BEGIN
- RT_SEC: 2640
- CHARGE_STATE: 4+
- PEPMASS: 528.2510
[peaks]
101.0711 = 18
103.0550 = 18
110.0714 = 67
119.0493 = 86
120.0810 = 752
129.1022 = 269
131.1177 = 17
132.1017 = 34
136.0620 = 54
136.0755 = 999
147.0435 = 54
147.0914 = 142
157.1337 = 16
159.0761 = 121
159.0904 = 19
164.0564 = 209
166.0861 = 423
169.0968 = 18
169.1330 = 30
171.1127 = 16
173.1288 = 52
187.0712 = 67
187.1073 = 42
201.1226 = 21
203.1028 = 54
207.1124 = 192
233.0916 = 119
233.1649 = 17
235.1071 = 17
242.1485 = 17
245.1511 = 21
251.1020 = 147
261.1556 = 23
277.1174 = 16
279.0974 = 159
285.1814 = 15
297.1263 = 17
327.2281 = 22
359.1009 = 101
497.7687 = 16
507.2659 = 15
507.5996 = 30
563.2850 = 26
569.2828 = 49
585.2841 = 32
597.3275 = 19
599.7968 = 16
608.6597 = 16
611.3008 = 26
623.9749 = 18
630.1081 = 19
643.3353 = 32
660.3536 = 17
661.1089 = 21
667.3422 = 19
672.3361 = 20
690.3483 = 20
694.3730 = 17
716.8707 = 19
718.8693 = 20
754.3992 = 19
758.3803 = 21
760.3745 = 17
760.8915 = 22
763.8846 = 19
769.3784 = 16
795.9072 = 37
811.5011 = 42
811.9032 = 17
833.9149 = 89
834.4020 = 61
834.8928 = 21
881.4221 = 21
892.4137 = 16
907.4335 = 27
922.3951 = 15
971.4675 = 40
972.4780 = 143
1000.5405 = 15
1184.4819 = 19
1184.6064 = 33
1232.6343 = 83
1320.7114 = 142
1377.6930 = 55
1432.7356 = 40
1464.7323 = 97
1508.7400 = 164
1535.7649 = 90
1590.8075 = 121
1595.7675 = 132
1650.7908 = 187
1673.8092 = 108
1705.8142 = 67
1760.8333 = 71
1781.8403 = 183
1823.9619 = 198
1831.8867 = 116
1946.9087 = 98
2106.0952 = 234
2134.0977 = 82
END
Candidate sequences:
- YDASFETKESRKEELMF, 90%
Chemical formula: C93H140N22O32S
Error: +1.1 ppm
Explained intensity: 39%
Cleavages seen: 6 of 16
Organism: Mus musculus
Neutral mass: 2108.975 Da
Labelled peaks: y1 +F at 166.0861; y2 +M at 297.1263; y12^2 at 763.8846; y13 +F at 1673.8092; y15 +AS at 1831.8867; y15^3 at 611.3008; y16 +D at 1946.9087; b2 +YD at 279.0974; b15^2 at 907.4335; y11-H2O^2 at 690.3483; y12-H2O at 1508.7400; a2 at 251.1020; immonium F at 120.0810; immonium Y at 136.0755

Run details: Sample from Mus musculus. Undigested sample; no protease applied. Run on Q Exactive.